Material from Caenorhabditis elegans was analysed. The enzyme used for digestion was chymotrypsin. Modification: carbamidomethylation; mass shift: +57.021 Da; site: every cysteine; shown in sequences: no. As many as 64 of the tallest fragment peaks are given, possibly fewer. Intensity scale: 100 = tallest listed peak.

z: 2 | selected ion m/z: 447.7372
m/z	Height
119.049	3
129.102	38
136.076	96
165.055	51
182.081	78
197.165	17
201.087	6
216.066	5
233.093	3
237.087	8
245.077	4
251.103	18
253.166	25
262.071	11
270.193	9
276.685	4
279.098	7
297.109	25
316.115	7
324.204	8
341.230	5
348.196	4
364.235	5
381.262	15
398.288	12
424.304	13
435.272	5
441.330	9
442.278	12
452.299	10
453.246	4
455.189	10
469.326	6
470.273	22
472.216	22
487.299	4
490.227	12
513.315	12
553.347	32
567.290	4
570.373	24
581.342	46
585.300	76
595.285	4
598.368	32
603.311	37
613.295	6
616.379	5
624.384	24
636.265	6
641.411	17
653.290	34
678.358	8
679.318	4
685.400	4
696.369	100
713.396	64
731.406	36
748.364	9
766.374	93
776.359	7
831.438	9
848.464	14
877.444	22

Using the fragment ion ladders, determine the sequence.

The precursor at m/z 447.7372 with charge 2+ has a neutral mass of 893.460 Da.

The y ions, taken from the C-terminus, build up from water plus a proton (19.018):
y1 182.081: +163.063 = Y
y2 297.109: +115.028 = D
y? 653.290: +356.181 = residues left unassigned
y? 766.374: +113.084 = L/I
From the last y ion to the whole peptide (MH+): 128.09 = K

b-ion series, N-terminus onward, starting at 1.007 (a proton):
b? 398.288: +397.281 = residues left unassigned
b? 469.326: +71.038 = A
b? 598.368: +129.042 = E
b? 713.396: +115.028 = D
Whole peptide (MH+, less water) minus the last b ion: 163.06 = Y

Across the two ladders, b 398.288 to the complement of y 653.290: 156.10 = R

So the match is KLRAEDY, and its mass works out to 893.461 Da. Caveat: nothing in these steps tells L from I.

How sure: firm, 99%
Peak labels:
mz,ion
182.081,y1
297.109,y2
653.290,y5
766.374,y6
398.288,b3
469.326,b4
598.368,b5
713.396,b6
279.098,y2-H2O
636.265,y5-NH3
748.364,y6-H2O
381.262,b3-NH3
452.299,b4-NH3
581.342,b5-NH3
696.369,b6-NH3
348.196,b6-H2O^2+
441.330,a4
570.373,a5
685.400,a6
201.087,int. AE
245.077,int. ED
270.193,int. LR
316.115,int. AED
341.230,int. LRA
470.273,int. LRAE
472.216,int. RAED
136.076,Y immonium